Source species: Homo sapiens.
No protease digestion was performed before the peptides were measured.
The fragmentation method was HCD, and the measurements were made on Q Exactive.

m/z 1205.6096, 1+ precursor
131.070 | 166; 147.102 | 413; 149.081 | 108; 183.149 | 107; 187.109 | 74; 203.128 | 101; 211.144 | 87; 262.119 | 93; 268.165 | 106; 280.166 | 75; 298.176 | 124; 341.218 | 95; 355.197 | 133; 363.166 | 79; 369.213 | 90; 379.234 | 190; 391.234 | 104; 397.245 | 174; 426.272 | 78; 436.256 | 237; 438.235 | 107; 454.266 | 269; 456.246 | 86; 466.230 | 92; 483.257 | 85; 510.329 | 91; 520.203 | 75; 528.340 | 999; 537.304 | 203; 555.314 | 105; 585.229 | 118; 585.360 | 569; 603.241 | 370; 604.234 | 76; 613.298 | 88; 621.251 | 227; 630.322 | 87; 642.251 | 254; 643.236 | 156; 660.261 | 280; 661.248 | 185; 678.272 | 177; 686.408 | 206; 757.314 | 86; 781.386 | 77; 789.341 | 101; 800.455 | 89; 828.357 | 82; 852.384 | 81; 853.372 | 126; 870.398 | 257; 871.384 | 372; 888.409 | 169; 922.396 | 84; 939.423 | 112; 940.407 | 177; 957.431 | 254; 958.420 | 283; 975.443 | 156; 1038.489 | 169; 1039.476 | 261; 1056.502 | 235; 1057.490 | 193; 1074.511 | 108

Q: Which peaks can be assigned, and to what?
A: 528.340 (y5), 585.360 (y6), 686.408 (y7), 800.455 (y8), 520.203 (b4), 621.251 (b5), 678.272 (b6), 888.409 (b8), 975.443 (b9), 1074.511 (b10), 510.329 (y5-H2O), 603.241 (b5-H2O), 660.261 (b6-H2O), 661.248 (b6-NH3), 757.314 (b7-H2O), 870.398 (b8-H2O), 871.384 (b8-NH3), 957.431 (b9-H2O), 958.420 (b9-NH3), 1056.502 (b10-H2O), 1057.490 (b10-NH3), 183.149 (internal PL-CO), 187.109 (internal SV), 211.144 (internal PL), 262.119 (internal FN), 268.165 (internal GPL), 280.166 (internal PLS-H2O), 298.176 (internal PLS), 355.197 (internal GPLS), 363.166 (internal FNT), 369.213 (internal TGPL), 397.245 (internal PLSV)

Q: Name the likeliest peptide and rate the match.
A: EEFNTGPLSVL (prob. 0.99)

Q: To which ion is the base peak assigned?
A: Ion y5 is the peak at m/z 528.340: the last 5 residues (PLSVL), charge 1+.

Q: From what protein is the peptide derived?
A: Small nuclear ribonucleoprotein Sm D2 (SNRPD2, P62316), residues 22 to 32.

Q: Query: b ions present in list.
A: b4, b5, b6, b8, b9 and b10.

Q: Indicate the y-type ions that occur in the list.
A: y5, y6, y7 and y8.